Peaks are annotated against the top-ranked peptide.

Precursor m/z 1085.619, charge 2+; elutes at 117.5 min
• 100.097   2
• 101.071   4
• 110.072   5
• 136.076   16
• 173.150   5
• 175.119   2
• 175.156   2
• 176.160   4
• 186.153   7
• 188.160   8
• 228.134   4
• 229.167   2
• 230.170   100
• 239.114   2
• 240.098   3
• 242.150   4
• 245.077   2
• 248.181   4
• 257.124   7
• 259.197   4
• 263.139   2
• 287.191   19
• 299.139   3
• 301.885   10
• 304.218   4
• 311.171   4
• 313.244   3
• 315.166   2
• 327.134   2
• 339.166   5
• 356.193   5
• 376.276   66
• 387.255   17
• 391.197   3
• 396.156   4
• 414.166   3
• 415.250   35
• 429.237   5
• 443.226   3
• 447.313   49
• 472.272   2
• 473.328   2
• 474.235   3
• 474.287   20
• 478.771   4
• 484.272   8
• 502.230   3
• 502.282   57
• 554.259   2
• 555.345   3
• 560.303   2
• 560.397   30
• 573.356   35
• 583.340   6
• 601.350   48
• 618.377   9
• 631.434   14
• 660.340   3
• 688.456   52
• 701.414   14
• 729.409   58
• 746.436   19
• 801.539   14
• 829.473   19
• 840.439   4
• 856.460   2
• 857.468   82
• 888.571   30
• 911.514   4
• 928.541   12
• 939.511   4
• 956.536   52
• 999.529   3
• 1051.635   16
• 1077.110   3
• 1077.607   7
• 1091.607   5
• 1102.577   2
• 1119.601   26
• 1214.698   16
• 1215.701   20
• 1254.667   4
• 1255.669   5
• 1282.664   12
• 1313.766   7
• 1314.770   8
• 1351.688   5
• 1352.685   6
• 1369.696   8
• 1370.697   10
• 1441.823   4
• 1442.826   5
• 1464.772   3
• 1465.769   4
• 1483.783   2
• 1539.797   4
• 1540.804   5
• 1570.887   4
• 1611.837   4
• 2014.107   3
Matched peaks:
230.170 whole tag
857.468 b6
376.276 y1
729.409 b5
502.282 b3
688.456 y5
956.536 b7
447.313 y2
601.350 b4
573.356 a4
415.250 b2
888.571 y7
560.397 y3
1119.601 b8
474.287 a3
1215.701 y9 isotope
829.473 a6
287.191 b1
387.255 a2
136.076 immonium Y
1051.635 y8
1214.698 y9
631.434 y4
801.539 y6
701.414 a5
1282.664 b9
928.541 a7
1370.697 b10 isotope
1369.696 b10
1314.770 y10 isotope
484.272 b3-H2O
1313.766 y10
257.124 int. QQ
583.340 b4-H2O
1352.685 b10-H2O isotope
1351.688 b10-H2O
356.193 int. VQQ
1091.607 a8
1540.804 b12 isotope
1255.669 a9 isotope
1442.826 y11 isotope
259.197 a1
101.071 immonium Q
1465.769 b11-H2O isotope
242.150 int. IGA
1441.823 y11
396.156 int. YYS-H2O
939.511 b7-NH3
1254.667 a9
228.134 int. VQ
840.439 b6-NH3
1539.797 b12
443.226 int. QSVQ
414.166 int. YYS
299.139 int. YY-CO
1464.772 b11-H2O
391.197 int. QVY
1077.110 precursor-NH3++
1102.577 b8-NH3
263.139 int. VY
327.134 int. YY
315.166 int. QSV
554.259 int. QVYY
ID: [TMT6plex]-GQSVQQVYYSIGALAK[TMT6plex] - 0.99
Chemical formula: C93[13C]8H162N22[15N]2O28; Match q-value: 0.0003; Taxon: Mus musculus; Measured neutral mass: 2169.223 Da; Residues whose order the peaks leave open: none

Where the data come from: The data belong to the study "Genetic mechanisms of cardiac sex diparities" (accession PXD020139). Material from Mus musculus was analysed. Proteolytic enzyme: trypsin. Mass spectrometer Q Exactive HF, fragmentation HCD.